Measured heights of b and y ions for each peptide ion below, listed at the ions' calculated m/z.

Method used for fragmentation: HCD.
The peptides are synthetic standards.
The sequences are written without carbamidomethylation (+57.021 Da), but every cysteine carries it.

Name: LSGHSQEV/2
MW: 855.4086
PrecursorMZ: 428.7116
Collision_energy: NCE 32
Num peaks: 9
118.086 100 y(1)+
201.123 15 b(2)+
395.204 31 b(4)+
482.236 29 b(5)+
599.278 22 y(5)+
610.294 52 b(6)+
656.300 32 y(6)+
739.337 44 b(7)+
743.332 93 y(7)+

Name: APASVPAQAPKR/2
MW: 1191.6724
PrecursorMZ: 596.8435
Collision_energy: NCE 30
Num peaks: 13
169.097 13 b(2)+
175.119 7 y(1)+
240.134 11 b(3)+
327.166 9 b(4)+
384.230 9 y(7)++
400.267 3 y(3)+
426.235 14 b(5)+
561.325 13 y(11)++
670.399 4 y(6)+
767.452 100 y(7)+
866.521 9 y(8)+
953.553 9 y(9)+
1024.590 13 y(10)+

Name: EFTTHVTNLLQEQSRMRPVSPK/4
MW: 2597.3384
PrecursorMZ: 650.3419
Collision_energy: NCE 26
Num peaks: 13
147.113 11 y(1)+
628.676 22 y(16)+++
657.851 22 y(11)++
661.698 33 y(17)+++
707.385 56 y(18)+++
721.880 67 y(12)++
741.067 44 y(19)+++
774.750 100 y(20)+++
778.422 44 y(13)++
785.734 11 b(20)+++
818.085 11 b(21)+++
891.986 11 y(15)++
942.510 22 y(16)++

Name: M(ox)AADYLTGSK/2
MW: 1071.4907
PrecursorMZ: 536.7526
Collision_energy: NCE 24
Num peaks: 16
147.113 5 y(1)+
219.080 61 b(2)+
234.145 3 y(2)+
290.117 24 b(3)+
291.166 14 y(3)+
392.214 20 y(4)+
405.144 10 b(4)+
427.716 2 y(8)++
505.298 20 y(5)+
568.207 3 b(5)+
668.361 20 y(6)+
681.291 3 b(6)+
782.339 2 b(7)+
783.388 59 y(7)+
854.425 100 y(8)+
925.463 24 y(9)+

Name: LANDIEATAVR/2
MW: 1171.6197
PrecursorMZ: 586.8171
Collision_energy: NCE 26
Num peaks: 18
175.119 5 y(1)+
185.128 27 b(2)+
274.187 4 y(2)+
299.171 9 b(3)+
345.224 8 y(3)+
414.198 32 b(4)+
446.272 14 y(4)+
494.757 12 y(9)++
517.309 32 y(5)+
527.282 10 b(5)+
530.275 5 y(10)++
646.352 100 y(6)+
656.325 5 b(6)+
727.362 2 b(7)+
759.436 34 y(7)+
874.463 25 y(8)+
988.506 48 y(9)+
1059.543 14 y(10)+

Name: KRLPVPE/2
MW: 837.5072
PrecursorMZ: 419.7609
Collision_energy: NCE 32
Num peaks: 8
148.060 3 y(1)+
245.113 100 y(2)+
248.174 3 b(4)++
285.203 3 b(2)+
346.234 5 b(6)++
398.287 3 b(3)+
495.340 5 b(4)+
594.409 55 b(5)+

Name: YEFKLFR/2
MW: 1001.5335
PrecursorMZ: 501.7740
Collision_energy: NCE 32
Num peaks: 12
175.119 12 y(1)+
282.187 3 y(4)++
293.113 35 b(2)+
322.187 13 y(2)+
355.721 22 y(5)++
420.242 6 y(6)++
435.271 40 y(3)+
440.182 2 b(3)+
563.366 40 y(4)+
681.361 2 b(5)+
710.435 100 y(5)+
839.477 31 y(6)+

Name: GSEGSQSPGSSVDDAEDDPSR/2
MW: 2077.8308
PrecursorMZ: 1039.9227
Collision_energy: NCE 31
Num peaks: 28
145.061 4 b(2)+
175.119 5 y(1)+
262.151 2 y(2)+
274.103 6 b(3)+
331.125 4 b(4)+
359.204 100 y(3)+
418.157 6 b(5)+
474.231 20 y(4)+
546.215 4 b(6)+
589.258 10 y(5)+
633.247 12 b(7)+
718.300 7 y(6)+
723.803 24 y(14)++
730.300 1 b(8)+
767.319 6 y(15)++
787.322 1 b(9)+
789.337 22 y(7)+
874.354 2 b(10)+
903.375 1 y(18)++
904.364 16 y(8)+
1019.391 20 y(9)+
1118.460 9 y(10)+
1205.492 17 y(11)+
1292.524 8 y(12)+
1349.545 14 y(13)+
1446.598 93 y(14)+
1533.630 25 y(15)+
1661.688 1 y(16)+